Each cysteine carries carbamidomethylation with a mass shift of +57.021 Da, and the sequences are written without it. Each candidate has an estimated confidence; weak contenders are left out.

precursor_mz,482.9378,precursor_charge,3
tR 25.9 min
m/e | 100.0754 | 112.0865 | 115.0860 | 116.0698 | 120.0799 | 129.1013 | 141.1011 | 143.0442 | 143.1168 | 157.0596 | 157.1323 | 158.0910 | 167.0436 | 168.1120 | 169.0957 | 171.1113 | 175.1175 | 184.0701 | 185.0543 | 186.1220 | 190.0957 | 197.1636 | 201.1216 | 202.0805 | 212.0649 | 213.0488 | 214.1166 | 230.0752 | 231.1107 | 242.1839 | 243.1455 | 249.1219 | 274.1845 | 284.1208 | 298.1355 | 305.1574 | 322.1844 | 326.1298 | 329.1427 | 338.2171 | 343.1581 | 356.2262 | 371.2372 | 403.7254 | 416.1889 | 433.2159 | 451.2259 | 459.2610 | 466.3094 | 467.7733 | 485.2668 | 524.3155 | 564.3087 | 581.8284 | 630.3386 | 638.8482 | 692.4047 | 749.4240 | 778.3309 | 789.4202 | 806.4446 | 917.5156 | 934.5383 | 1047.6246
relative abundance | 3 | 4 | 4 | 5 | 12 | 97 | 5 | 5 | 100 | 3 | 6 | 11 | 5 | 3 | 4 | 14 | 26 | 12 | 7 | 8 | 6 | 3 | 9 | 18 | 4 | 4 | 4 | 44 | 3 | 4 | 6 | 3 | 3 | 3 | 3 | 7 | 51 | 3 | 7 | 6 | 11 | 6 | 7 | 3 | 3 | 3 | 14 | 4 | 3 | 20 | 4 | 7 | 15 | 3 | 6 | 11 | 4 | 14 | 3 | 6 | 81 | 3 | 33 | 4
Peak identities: 175.1175 [y1] | 322.1844 [y2] | 451.2259 [y3] | 564.3087 [y4] | 692.4047 [y5] | 749.4240 [y6] | 806.4446 [y7] | 403.7254 [y7^2+] | 934.5383 [y8] | 467.7733 [y8^2+] | 1047.6246 [y9] | 524.3155 [y9^2+] | 581.8284 [y10^2+] | 638.8482 [y11^2+] | 171.1113 [b2] | 158.0910 [y1-NH3] | 305.1574 [y2-NH3] | 433.2159 [y3-H2O] | 789.4202 [y7-NH3] | 917.5156 [y8-NH3] | 459.2610 [y8-NH3^2+] | 630.3386 [y11-NH3^2+] | 143.1168 [a2] | 186.1220 [internal KG] | 202.0805 [internal ND-CO] | 214.1166 [internal VN] | 230.0752 [internal ND] | 242.1839 [internal IK] | 243.1455 [internal KGG] | 329.1427 [internal VND] | 343.1581 [internal NDI] | 356.2262 [internal IKGG] | 371.2372 [internal KGGK] | 112.0865 [imm R-NH3] | 120.0799 [imm F]
Hits:
#1 AVNDIKGGKIEFR (very high)
Modified residues: none
Theoretical neutral mass: 1445.7991 Da
Error: -5.2 ppm
Cleavages seen: 11 of 12
Protein match: Large ribosomal subunit protein uL1 (rplA, P48950)
Residues: 152-164

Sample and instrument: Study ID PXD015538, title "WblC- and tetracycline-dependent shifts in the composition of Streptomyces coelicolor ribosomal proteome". The sample comes from Streptomyces coelicolor A3(2). Proteolytic enzyme: trypsin. Instrument: Q Exactive, HCD.